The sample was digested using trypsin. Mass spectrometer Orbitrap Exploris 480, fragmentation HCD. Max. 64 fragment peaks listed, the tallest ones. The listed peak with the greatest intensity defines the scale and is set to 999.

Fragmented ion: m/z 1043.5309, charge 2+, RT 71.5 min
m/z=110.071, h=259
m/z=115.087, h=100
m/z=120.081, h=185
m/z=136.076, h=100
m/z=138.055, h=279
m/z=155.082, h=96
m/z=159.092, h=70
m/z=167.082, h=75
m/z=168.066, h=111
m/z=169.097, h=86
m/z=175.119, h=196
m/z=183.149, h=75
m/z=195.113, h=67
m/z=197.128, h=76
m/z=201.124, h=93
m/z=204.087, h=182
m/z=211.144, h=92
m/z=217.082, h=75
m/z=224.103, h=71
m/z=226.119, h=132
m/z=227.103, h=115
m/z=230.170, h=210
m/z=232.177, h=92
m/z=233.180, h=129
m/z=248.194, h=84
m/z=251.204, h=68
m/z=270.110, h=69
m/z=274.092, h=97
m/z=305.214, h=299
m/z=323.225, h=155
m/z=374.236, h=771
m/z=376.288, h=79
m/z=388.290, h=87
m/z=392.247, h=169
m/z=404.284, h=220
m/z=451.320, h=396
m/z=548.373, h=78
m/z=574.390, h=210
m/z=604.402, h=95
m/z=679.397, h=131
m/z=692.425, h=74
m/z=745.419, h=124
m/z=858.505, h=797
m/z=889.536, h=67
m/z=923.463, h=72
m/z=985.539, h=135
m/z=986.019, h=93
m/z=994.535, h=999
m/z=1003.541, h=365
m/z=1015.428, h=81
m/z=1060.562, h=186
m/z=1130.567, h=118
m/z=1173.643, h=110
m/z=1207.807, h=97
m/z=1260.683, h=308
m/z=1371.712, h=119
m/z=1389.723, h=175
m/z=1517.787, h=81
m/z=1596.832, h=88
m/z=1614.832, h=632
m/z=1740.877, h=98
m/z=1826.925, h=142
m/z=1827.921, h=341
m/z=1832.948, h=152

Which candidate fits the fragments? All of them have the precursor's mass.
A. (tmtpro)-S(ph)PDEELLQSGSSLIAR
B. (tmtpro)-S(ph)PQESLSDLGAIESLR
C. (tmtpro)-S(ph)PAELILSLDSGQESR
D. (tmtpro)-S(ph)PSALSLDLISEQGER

B: (tmtpro)-S(ph)PQESLSDLGAIESLR. Matched ions (b and y): 3 for A, 9 for B, 3 for C and 3 for D.

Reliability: strong
Matched peaks:
ion	m/z
y1	175.119
tag ion	305.214
y7	745.419
y8	858.505
precursor-H3PO4^2	994.535
y10	1060.562
b8-H3PO4	1130.567
y11	1173.643
y12	1260.683
b11-H3PO4	1371.712
y13	1389.723
y14	1517.787
y15-H2O	1596.832
y15	1614.832